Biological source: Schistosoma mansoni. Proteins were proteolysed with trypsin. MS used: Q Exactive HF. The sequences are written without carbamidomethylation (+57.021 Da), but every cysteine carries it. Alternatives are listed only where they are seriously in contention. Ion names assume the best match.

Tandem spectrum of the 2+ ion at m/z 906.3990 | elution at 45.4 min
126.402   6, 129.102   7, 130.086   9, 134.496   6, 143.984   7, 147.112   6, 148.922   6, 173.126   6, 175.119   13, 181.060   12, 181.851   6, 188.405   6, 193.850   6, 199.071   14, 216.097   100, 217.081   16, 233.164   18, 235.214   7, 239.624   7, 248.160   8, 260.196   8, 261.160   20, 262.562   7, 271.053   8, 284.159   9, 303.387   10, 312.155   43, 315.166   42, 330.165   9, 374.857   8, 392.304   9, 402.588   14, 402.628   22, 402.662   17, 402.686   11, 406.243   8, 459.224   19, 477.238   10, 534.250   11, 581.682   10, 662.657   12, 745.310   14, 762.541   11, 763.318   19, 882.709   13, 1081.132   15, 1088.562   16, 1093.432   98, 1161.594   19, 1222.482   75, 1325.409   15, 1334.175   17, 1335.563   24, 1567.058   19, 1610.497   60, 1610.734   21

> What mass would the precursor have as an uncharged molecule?
The neutral mass is 1810.783 Da, from (m/z − 1.00728) × 2.

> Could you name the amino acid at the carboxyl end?
Lysine, K.

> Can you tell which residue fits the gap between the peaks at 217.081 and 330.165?
Between the peaks lies a gap of 113.084, matching leucine or isoleucine (L/I), for which the residue mass is 113.084.

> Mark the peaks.
y1 147.11, y2 248.16, y5 534.25, y7 763.32, y10 1093.43, y11 1222.48, y12 1335.56, b2 217.08, b3 330.17, y1-H2O 129.10, y1-NH3 130.09, y7-H2O 745.31, b2-H2O 199.07, b3-H2O 312.16, b4-H2O 459.22

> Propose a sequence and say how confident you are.
ESIFLESNEDNNGDTK 0.99

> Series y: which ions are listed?
y1, y2, y5, y7, y10, y11 and y12.